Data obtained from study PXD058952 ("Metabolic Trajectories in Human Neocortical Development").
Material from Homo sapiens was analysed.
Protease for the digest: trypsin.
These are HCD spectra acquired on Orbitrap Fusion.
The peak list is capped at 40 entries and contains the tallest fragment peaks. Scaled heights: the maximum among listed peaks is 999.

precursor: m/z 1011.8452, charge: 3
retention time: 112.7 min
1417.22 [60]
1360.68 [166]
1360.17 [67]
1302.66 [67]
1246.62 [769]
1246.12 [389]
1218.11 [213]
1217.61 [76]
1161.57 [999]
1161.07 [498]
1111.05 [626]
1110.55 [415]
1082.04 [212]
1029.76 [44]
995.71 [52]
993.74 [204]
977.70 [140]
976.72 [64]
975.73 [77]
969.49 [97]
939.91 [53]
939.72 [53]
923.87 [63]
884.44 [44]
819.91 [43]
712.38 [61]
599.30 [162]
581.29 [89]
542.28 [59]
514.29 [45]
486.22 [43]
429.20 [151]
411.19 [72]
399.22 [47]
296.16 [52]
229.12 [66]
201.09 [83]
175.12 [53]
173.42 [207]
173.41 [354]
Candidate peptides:
#1 EALDLGITGPEGIEISRPEELEAEATHR at M+1 (0.35)
#2 anything else (0.65)
Observed mass: 3032.514 Da (M+1 peak)
Peak assignments: {"175.12": "y1", "201.09": "b2", "296.16": "b3-H2O", "399.22": "internal LDLG", "411.19": "b4-H2O", "429.20": "b4", "514.29": "a5", "542.28": "b5", "581.29": "b6-H2O", "599.30": "b6", "712.38": "b7", "1082.04": "y19^2", "1110.55": "y20^2", "1111.05": "y20^2 iso1", "1161.07": "y21^2", "1161.57": "y21^2 iso1", "1217.61": "y22^2", "1218.11": "y22^2 iso1", "1246.12": "y23^2", "1246.62": "y23^2 iso1", "1302.66": "y24^2", "1360.17": "y25^2", "1360.68": "y25^2 iso1"}